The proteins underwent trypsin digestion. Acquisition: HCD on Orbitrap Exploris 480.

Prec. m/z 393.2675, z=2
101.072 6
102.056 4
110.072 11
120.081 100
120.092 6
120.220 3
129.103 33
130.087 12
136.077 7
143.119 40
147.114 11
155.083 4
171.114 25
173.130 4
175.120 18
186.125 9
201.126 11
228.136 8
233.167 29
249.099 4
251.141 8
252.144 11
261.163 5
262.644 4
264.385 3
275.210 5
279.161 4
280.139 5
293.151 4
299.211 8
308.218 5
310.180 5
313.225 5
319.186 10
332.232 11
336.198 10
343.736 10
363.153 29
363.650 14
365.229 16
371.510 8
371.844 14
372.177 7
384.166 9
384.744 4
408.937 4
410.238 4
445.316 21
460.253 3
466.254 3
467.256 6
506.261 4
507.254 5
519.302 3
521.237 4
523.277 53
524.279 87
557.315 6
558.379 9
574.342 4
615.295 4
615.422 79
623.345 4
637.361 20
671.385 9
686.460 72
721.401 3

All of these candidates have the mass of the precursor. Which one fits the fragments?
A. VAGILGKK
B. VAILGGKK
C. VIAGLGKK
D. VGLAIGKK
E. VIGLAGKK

The answer is A. A count of matched b and y ions gives 10 for A, 8 for B, 6 for C, 6 for D and 5 for E.

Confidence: almost certain, 99%
Assignments: 129.103 (y1-H2O); 130.087 (y1-NH3); 143.119 (a2); 147.114 (y1); 171.114 (b2); 228.136 (b3); 275.210 (y2); 299.211 (LGK internal); 308.218 (y6(2+)); 332.232 (y3); 343.736 (y7(2+)); 445.316 (y4); 615.422 (y6); 686.460 (y7)